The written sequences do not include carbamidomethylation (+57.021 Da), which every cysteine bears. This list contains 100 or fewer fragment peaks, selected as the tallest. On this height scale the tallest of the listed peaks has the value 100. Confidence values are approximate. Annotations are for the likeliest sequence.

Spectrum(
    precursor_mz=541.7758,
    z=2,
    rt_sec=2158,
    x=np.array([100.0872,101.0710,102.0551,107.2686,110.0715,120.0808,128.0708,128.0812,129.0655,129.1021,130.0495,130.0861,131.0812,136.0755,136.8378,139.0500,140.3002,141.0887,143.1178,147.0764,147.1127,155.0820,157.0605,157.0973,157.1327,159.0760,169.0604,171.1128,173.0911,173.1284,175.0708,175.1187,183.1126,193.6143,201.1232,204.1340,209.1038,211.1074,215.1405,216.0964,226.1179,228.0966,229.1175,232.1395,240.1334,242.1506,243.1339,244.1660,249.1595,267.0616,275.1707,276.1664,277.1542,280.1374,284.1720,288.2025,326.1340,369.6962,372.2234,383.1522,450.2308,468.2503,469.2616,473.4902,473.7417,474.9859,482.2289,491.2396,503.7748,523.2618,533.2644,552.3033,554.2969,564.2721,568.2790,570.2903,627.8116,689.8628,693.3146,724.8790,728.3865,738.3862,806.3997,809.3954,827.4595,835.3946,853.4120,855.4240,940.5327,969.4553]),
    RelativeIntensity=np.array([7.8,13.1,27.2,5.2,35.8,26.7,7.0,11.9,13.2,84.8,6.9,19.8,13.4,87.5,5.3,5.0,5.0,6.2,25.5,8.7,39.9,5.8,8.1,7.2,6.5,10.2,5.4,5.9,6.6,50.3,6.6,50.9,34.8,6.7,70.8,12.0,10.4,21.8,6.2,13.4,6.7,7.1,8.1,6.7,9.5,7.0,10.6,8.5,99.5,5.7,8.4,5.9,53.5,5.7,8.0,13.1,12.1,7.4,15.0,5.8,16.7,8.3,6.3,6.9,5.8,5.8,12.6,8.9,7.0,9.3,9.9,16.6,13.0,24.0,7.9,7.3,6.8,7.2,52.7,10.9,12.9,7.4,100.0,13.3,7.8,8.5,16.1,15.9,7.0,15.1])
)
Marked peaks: 175.1187 -> y1, 276.1664 -> y2, 450.2308 -> y4, 564.2721 -> y5, 693.3146 -> y6, 806.3997 -> y7, 969.4553 -> y8, 277.1542 -> b2, 372.2234 -> b3-H2O, 249.1595 -> a2, 533.2644 -> precursor-NH3^2+, 102.0551 -> imm(E), 136.0755 -> imm(Y)
Likeliest peptide: LYLENSSTR (confidence 99%)
Modified residues: none
Elemental formula: C46H75N13O17
Theoretical neutral mass: 1081.5404 Da
Mass error: -3.1 ppm
Explained intensity: 36%
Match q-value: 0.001
Protein: Conserved oligomeric Golgi complex subunit 3 (AXG93_4022s1100, A0A176VZ63)
Residues: 662-670
Precursor neutral mass: 1081.537 Da
Order not shown by the fragments: none

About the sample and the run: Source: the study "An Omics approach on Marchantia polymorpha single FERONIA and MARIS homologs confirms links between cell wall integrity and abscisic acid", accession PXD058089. The specimen is from Marchantia polymorpha. The sample: run type: fraction series; material: thallus with rhizoids; pooled conditions: Tak-1, Tak-2, Mpfer-1, Mpmri-1; extract: strong cation exchange fractionation; fraction: SCX fraction 8. For digestion, trypsin was used. Measured on Q Exactive Plus (HCD).